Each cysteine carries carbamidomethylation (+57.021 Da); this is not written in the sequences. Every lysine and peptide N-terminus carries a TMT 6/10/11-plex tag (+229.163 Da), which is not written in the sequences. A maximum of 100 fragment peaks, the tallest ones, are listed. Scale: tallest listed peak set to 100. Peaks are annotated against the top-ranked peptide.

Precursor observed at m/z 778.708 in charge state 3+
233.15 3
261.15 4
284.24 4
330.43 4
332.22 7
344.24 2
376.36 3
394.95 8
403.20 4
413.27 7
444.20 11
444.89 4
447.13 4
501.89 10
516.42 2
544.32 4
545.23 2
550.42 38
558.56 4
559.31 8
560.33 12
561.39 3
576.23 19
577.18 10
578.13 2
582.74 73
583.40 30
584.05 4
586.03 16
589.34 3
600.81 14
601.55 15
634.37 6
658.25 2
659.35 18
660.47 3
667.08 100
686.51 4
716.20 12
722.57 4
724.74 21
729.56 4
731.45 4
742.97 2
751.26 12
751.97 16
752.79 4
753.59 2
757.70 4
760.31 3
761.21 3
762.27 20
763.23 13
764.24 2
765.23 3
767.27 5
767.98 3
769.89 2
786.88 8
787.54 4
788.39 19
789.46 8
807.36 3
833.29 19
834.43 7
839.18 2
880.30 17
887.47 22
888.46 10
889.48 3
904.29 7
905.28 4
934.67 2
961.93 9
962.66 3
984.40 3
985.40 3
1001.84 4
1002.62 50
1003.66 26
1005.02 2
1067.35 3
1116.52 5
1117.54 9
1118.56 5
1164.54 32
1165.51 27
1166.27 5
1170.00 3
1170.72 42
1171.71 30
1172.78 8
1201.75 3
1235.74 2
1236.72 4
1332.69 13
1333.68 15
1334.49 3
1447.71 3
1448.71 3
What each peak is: y2 +QH 284.24; y3 +E 413.27; y4 +Y 576.23; y5 +W 762.27; y6 +A 833.29; y7 +A 904.29; y8 +Y 1067.35; y9 +P 1164.54; y9^2 582.74; y11 +PA 1332.69; y11^2 667.08; y12 +D 1447.71; y12^2 724.74; b2 +GC 447.13; b3 +I 560.33; b4 +V 659.35; b5 +E 788.39; b6 +V 887.47; b7 +D 1002.62; b7^2 501.89; b8^2 +P 550.42; b9 +A 1170.72; b9^2 586.03; b10^2 +P 634.37; b11^2 +Y 716.20; b12^2 +A 751.26; b13^2 +A 786.88; b14^2 +W 880.30; b15^2 +Y 961.93; b3 M+1 561.39; y4 M+1 577.18; b4 M+1 660.47; y5 M+1 763.23; b5 M+1 789.46; y6 M+1 834.43; b6 M+1 888.46; y7 M+1 905.28; b7 M+1 1003.66; y9 M+1 1165.51; b9 M+1 1171.71; y12 M+1 1448.71
ID: GCIVEVDPAPYAAWYEQH
ID confidence: near certain, 99%
Mods: only the fixed ones; Elemental formula: C104[13C]4H153N24[15N]O31S; Matched intensity: 72%; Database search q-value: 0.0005; Precursor neutral mass: 2333.102 Da; Termini: one end was not made by the enzyme

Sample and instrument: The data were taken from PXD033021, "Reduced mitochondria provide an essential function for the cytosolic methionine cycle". Species: Paratrimastix pyriformis. Conditions of this sample: material: cells; tmt channels: differential centrifugation subcellular fractions (LOPIT). The digestion used trypsin. How were the spectra acquired? On Orbitrap Fusion, using CID. Low-resolution MS/MS; allow 0.5 m/z on fragment masses.